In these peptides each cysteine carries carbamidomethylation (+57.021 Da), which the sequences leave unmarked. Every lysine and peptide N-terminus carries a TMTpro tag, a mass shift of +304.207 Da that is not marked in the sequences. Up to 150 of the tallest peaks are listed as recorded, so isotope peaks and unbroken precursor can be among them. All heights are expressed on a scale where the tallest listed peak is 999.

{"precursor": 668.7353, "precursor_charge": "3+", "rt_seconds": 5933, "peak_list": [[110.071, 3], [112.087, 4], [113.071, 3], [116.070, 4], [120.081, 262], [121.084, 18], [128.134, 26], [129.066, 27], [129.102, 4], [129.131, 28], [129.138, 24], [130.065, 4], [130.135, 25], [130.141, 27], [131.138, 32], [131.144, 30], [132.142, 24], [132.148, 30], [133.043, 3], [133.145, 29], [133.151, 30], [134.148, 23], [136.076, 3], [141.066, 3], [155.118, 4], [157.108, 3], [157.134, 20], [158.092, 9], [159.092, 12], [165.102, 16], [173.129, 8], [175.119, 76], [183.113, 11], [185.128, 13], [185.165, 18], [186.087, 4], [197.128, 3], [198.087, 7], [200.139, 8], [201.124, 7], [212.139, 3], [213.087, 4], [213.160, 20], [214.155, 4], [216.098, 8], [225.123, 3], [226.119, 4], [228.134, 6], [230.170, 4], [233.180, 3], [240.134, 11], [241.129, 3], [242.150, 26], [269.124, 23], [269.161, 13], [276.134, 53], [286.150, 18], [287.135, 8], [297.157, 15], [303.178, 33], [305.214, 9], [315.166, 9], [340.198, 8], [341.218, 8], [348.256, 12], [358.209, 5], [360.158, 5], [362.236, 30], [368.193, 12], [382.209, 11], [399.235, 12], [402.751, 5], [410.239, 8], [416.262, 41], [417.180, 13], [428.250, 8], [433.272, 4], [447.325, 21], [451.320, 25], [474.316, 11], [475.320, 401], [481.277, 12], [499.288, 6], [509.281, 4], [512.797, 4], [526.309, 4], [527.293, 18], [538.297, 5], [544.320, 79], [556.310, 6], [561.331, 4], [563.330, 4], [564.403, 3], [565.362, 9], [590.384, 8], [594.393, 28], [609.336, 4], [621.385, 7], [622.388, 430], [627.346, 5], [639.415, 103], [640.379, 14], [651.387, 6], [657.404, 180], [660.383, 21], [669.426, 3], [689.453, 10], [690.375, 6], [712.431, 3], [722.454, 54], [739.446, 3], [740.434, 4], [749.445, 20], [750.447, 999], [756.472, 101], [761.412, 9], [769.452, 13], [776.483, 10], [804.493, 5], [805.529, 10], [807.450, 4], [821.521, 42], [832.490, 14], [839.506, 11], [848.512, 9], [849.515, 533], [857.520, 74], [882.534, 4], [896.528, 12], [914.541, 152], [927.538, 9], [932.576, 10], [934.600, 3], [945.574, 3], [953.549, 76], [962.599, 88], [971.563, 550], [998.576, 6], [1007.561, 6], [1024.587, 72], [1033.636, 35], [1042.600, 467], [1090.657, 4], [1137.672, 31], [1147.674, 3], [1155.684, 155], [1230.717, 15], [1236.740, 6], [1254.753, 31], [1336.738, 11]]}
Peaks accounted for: 175.119: y1 +R, 303.178: y2 +Q, 416.262: y3 +L, 544.320: y4 +Q, 657.404: y5 +L, 756.472: y6 +V, 857.520: y7 +T, 914.541: y8 +G, 971.563: y9 +G, 1042.600: y10 +A, 1155.684: y11 +L, 1254.753: y12 +V, 362.236: b1 +G, 475.320: b2 +L, 622.388: b3 +F, 750.447: b4 +Q, 849.515: b5 +V, 962.599: b6 +L, 1033.636: b7 +A, 1090.657: b8 +G, 1147.674: b9 +G, 157.108: y1-H2O, 158.092: y1-NH3, 286.150: y2-NH3, 399.235: y3-NH3, 526.309: y4-H2O, 527.293: y4-NH3, 640.379: y5-NH3, 739.446: y6-NH3, 839.506: y7-H2O, 896.528: y8-H2O, 953.549: y9-H2O, 1024.587: y10-H2O, 512.797: y10-H2O++, 1137.672: y11-H2O, 1236.740: y12-H2O, 832.490: b5-NH3, 945.574: b6-NH3, 1230.717: b10-H2O, 447.325: a2, 594.393: a3, 722.454: a4, 821.521: a5, 934.600: a6, 129.066: int(AG), 157.134: int(LA-CO), 173.129: int(TV-CO), 183.113: int(TV-H2O), 185.128: int(LA), 185.165: int(VL-CO), 186.087: int(AGG), 198.087: int(GGT-H2O), 200.139: int(QV-CO), 201.124: int(TV), 213.160: int(VL), 214.155: int(LQ-CO), 216.098: int(GGT), 228.134: int(QV), 242.150: int(LQ), 276.134: int(FQ), 287.135: int(AGGT), 315.166: int(GGTV), 341.218: int(QVL), 112.087: Imm-R-NH3, 120.081: Imm-F, 305.214: cleaved tag, 128.134: tag reporter, 129.131: tag reporter, 129.138: tag reporter, 130.135: tag reporter, 130.141: tag reporter, 131.138: tag reporter, 131.144: tag reporter, 132.142: tag reporter, 132.148: tag reporter, 133.145: tag reporter, 133.151: tag reporter, 134.148: tag reporter, 121.084: Imm-F isotope
Interpretation: GLFQVLAGGTVLQLQR (almost certain, 99%)
Molecular formula: C85[13C]7H155N23[15N]2O24
Calculated monoisotopic mass: 2003.1852 Da
Error: -0.6 ppm
Intensity explained: 90%
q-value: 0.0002
From protein: Complement C1q subcomponent subunit A (C1qa, P31720)
Position in protein: 196-211
Protein's organism: Rattus norvegicus
Measured neutral mass: 2003.184 Da
Order taken from the database: none

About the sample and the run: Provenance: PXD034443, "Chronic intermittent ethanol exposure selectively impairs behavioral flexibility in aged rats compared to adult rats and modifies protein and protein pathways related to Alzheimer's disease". Species of origin: Rattus norvegicus. Recorded for this sample: material: hippocampus; time: aged (70 weeks old at start); tmt mix: ethanol gavage and water gavage rats; fraction: 7. Proteolytic enzyme: trypsin. Instrument of acquisition: Q Exactive HF.